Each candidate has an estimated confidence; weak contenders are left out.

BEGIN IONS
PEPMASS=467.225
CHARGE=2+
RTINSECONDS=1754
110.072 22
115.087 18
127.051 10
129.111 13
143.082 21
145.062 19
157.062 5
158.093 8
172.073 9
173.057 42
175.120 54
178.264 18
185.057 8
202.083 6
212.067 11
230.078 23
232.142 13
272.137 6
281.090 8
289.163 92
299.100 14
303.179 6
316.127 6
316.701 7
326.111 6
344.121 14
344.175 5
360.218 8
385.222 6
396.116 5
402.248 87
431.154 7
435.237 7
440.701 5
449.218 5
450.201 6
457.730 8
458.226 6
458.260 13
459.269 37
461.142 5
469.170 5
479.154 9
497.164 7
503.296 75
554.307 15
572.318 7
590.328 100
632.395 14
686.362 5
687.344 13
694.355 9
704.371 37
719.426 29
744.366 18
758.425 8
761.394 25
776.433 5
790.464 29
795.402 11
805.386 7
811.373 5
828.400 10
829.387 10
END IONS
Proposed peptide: DGGNSTLGGR
Match confidence: high
Other possibilities: -
Modified residues: none | Elemental formula: C35H60N14O16 | Monoisotopic mass: 932.4312 Da | Backbone bonds with an ion: 8 of 9 | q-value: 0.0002 | Order taken from the database: D1-G2
Labelled peaks:
a2	145.06
y1-17	158.09
int GN	172.07
b2	173.06
y1	175.12
a3	202.08
b3-18	212.07
b3	230.08
y2	232.14
y3-17	272.14
y3	289.16
a4	316.13
b4-18	326.11
b4	344.12
y7-17^2	344.18
y4-17	385.22
y4	402.25
b5	431.15
y5	503.30
y6-18	572.32
y6	590.33
y7-18	686.36
y7-17	687.34
y7	704.37
y8-17	744.37
y8	761.39

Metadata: organism=Rhizobium etli CFN 42. Proteolysis was carried out with trypsin. How were the spectra acquired? On LTQ, using HCD.